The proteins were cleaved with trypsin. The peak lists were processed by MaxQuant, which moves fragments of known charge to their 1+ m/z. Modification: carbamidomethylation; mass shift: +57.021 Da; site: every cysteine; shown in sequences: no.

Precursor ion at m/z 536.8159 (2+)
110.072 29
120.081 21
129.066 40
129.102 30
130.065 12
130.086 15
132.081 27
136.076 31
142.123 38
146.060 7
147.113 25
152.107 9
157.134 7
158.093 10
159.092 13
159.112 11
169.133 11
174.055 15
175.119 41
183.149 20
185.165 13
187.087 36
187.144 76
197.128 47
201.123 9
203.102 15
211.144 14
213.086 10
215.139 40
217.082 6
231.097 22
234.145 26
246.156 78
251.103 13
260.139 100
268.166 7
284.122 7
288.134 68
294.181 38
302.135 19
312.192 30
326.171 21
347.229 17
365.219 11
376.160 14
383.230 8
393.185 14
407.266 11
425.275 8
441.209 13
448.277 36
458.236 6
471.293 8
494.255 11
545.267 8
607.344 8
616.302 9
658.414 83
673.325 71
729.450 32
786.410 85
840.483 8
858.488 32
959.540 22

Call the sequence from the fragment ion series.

Precursor m/z 536.8159 at 2+ works out to 1071.617 Da neutral mass.

Stepping through the y ions from the C-terminus, beginning from water plus a proton (19.018):
y1 147.113: +128.095 = K
y2 234.145: +87.032 = S
y3 347.229: +113.084 = L/I
y4 448.277: +101.048 = T
y6 658.414: +210.137 = a gap, perhaps L/I + P
y7 729.450: +71.036 = A
y8 858.488: +129.038 = E
y9 959.540: +101.052 = T
Last y -> MH+ (whole peptide): 113.08 = L/I

Reading, N- to C-terminus: LTEA[gap 210.137]TLSK (unresolved stretches are given as masses). Read L as L or I.

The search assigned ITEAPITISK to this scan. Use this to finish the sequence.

210.137 Da is PI, whose residues add up to 210.137.
The peptide's calculated mass is 1071.618 Da.

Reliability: very strong
What each peak is: 658.414 y6 | 187.144 a2 | 197.128 b2-H2O | 215.139 b2 | 294.181 internal-PIT-H2O | 448.277 y4 | 858.488 y8 | 729.450 y7 | 312.192 internal-PIT | 129.102 y1-H2O | 234.145 y2 | 147.113 y1 | 959.540 y9 | 326.171 b3-H2O | 302.135 internal-TEA | 347.229 y3 | 130.086 y1-NH3 | 607.344 b6-H2O | 425.275 internal-PITI | 383.230 internal-APIT | 840.483 y8-H2O | 284.122 internal-TEA-H2O